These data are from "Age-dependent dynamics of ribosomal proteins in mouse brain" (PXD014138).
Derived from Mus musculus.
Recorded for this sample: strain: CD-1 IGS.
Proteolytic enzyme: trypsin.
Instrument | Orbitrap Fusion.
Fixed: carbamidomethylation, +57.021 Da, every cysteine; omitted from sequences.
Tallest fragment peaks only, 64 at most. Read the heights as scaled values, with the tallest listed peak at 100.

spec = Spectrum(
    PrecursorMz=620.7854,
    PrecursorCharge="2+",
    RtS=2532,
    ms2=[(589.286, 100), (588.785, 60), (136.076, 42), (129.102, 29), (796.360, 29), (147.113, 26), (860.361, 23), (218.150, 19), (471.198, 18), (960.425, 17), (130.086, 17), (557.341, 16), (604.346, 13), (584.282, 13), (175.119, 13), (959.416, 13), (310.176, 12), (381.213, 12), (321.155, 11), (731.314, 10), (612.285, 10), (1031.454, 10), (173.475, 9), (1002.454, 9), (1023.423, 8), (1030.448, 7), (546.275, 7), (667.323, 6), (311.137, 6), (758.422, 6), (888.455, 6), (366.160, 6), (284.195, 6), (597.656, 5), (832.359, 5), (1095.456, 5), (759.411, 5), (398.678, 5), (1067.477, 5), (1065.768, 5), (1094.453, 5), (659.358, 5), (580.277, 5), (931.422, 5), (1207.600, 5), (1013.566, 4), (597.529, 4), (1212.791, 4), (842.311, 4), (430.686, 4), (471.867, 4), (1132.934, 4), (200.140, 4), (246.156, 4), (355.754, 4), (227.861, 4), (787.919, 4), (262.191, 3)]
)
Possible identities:
1) [Formyl]-GRNDLM[Oxidation]EYAK (confidence 0.55)
Neutral mass: 1239.556 Da
Annotation:
129.102	y1-H2O
130.086	y1-NH3
136.076	imm Y
147.113	y1
200.140	y2-H2O
218.150	y2
366.160	b6 2+
381.213	y3
430.686	b7 2+
471.198	b4
584.282	b5
588.785	prec-CH4SO 2+
731.314	b6
796.360	b7-CH4SO
832.359	a7
860.361	b7
959.416	b8-CH4SO
1023.423	b8
1094.453	b9
1095.456	b9 M+1